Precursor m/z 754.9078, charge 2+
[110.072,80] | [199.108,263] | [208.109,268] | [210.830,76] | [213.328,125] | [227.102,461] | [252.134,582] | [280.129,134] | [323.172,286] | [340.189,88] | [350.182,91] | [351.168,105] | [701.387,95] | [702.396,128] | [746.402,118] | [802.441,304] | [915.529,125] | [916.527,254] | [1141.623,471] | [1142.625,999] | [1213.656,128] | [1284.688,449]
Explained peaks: 1141.623 y11; 802.441 y8; 208.109 b2-H2O; 280.129 b3-NH3; 915.529 y9; 746.402 parent-NH3^2+; 351.168 b4-NH3; 701.387 y7; 350.182 b4-H2O; 340.189 internal PEI
Ranked matches:
1) QPAAPEITGAEAVVR | 90%
Modifications: none
Monoisotopic mass: 1507.7995 Da
Explained intensity: 32%
Cleavages seen: 4 of 14
Stretches of unproven order: Q1-A4, P5-E6, G9-R15

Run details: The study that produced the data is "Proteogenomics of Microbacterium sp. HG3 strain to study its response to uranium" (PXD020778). The sample was obtained from Microbacterium sp. Recorded for this sample: strain: HG3. Digestion of the proteins employed trypsin. Note that the instrument was Q Exactive HF.